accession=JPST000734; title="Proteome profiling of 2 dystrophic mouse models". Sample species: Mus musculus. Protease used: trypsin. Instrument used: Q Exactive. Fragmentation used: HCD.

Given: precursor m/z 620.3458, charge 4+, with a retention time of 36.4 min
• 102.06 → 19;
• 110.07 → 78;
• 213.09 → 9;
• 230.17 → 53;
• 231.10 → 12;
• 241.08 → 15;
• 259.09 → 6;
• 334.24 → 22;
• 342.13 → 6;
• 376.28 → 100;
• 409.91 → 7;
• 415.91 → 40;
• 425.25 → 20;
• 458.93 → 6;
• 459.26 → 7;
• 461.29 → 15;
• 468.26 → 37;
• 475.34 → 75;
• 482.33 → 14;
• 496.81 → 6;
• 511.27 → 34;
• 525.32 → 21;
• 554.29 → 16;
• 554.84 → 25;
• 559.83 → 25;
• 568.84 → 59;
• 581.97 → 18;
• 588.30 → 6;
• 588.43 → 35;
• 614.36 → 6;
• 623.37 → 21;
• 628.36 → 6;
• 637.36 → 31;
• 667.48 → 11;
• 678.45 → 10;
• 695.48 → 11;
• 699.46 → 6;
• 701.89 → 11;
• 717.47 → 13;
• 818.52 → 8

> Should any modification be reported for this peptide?
Yes - a TMT 6/10/11-plex tag on the N-terminus and a TMT 6/10/11-plex tag on K18.

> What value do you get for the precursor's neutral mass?
Subtract 1.00728 from the m/z and multiply the result by 4: 2477.354 Da.

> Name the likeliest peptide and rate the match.
[+229.1629]-RLPVPEAGSHEEETELVK[+229.1629]
Confidence: very high, 99%
Alternatives: none

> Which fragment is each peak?
376.28: y1
475.34: y2
588.43: y3
717.47: y4
818.52: y5
695.48: b4
461.29: b6++
496.81: b7++
525.32: b8++
568.84: b9++
637.36: b10++
425.25: b10+++
701.89: b11++
468.26: b11+++
511.27: b12+++
554.29: b13+++
699.46: y4-H2O
482.33: b2-NH3
678.45: b4-NH3
559.83: b9-H2O++
628.36: b10-H2O++
667.48: a4
213.09: int ET-H2O
231.10: int ET
241.08: int EE-H2O
259.09: int EE
102.06: immonium E
110.07: immonium H
230.17: whole tag

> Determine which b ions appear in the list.
b4, b6, b7, b8, b9, b10, b11, b12 and b13.

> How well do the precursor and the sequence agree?
Calculated m/z: 620.3456; error: +0.4 ppm.

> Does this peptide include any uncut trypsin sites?
missed=1; after R1.

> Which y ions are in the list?
y1, y2, y3, y4 and y5.